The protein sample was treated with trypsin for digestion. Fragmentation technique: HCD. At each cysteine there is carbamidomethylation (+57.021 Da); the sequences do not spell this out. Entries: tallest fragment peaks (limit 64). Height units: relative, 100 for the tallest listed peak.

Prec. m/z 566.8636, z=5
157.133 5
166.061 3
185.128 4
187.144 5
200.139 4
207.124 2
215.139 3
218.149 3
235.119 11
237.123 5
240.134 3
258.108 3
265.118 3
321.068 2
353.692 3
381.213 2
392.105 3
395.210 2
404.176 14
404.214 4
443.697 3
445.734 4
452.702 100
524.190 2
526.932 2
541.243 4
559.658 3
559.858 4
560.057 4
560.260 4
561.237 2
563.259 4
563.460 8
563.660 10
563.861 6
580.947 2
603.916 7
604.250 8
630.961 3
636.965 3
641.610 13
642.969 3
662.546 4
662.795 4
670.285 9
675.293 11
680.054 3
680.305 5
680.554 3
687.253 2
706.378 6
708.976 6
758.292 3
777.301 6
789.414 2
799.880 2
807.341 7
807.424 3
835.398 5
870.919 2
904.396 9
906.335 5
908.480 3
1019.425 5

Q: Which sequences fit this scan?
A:
#1 LAKTYETTLEKCCAAADPHECYAK - secure

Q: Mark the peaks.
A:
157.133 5 a2
166.061 3 n/a
185.128 4 b2
187.144 5 TL-CO internal
200.139 4 y2-H2O
207.124 2 PH-CO internal
215.139 3 TL internal
218.149 3 y2
235.119 11 PH internal
237.123 5 TY-CO internal
240.134 3 n/a
258.108 3 AAD internal
265.118 3 TY internal
321.068 2 CC internal
353.692 3 b6++
381.213 2 y3
392.105 3 CCA internal
395.210 2 b7-H2O++
404.176 14 y6++
404.214 4 b7++
443.697 3 y7-H2O++
445.734 4 b8-H2O++
452.702 100 y7++
524.190 2 PHEC internal
526.932 2 n/a
541.243 4 y4
559.658 3 n/a
559.858 4 n/a
560.057 4 n/a
560.260 4 n/a
561.237 2 n/a
563.259 4 precursor-H2O^5
563.460 8 precursor-NH3^5
563.660 10 precursor-NH3^5 isotope
563.861 6 precursor-NH3^5 2nd isotope
580.947 2 b15+++
603.916 7 y15+++
604.250 8 y15+++ isotope
630.961 3 n/a
636.965 3 n/a
641.610 13 y16+++
642.969 3 b17+++
662.546 4 n/a
662.795 4 n/a
670.285 9 y5
675.293 11 y17+++
680.054 3 n/a
680.305 5 n/a
680.554 3 n/a
687.253 2 PHECY internal
706.378 6 b6
708.976 6 y18+++
758.292 3 PHECYA internal
777.301 6 n/a
789.414 2 b7-H2O
799.880 2 b13++
807.341 7 y6
807.424 3 b7
835.398 5 b14++
870.919 2 b15++
904.396 9 y7
906.335 5 n/a
908.480 3 n/a
1019.425 5 y8

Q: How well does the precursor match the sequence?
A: Theoretical m/z = 566.8627, thus error = +1.6 ppm.

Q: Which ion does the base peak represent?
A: m/z 452.702: y7++, the last 7 residues (PHECYAK), charge 2+.